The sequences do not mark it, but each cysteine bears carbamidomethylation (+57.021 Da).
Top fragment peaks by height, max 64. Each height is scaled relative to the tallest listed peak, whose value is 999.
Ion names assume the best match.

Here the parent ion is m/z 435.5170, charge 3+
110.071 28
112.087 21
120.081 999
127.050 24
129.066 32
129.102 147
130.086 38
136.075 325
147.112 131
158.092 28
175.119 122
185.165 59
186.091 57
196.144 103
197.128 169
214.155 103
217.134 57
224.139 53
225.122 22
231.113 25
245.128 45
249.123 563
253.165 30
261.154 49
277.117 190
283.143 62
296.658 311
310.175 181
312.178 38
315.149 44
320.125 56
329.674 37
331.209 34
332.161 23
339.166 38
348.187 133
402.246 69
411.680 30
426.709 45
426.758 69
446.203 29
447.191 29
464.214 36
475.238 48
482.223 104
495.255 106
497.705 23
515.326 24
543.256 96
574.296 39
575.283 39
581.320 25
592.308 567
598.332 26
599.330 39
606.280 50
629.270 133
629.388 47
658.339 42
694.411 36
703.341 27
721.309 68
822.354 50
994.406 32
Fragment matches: imm(H) = 110.071 | imm(R-NH3) = 112.087 | imm(F) = 120.081 | imm(Y) = 136.075 | y(1)-NH3 = 158.092 | y(1) = 175.119 | a(2) = 283.143 | y(2) = 312.178 | int FGD = 320.125 | y(6)(2+) = 411.680 | y(3) = 475.238 | y(8)(2+) = 497.705 | y(4) = 606.280 | y(5) = 721.309 | y(6) = 822.354 | y(8) = 994.406
Suggested sequence: YFGDTDMYHR (0.99)
Mods: none | Elemental formula: C58H77N15O18S | Matched intensity: 31%

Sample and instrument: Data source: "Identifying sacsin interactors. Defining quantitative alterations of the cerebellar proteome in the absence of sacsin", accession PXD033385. Species listed for the study: Homo sapiens and Mus musculus. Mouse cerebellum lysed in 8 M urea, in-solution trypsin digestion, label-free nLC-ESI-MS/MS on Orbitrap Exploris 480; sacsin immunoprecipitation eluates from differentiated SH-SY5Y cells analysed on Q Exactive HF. Experimental condition: strain: C57BL/6; material: cerebellum; genotype: wild type; extract: whole tissue lysate (8 M urea); method: Orbitrap Exploris 480. Enzyme: trypsin. Ion dissociation was performed by HCD.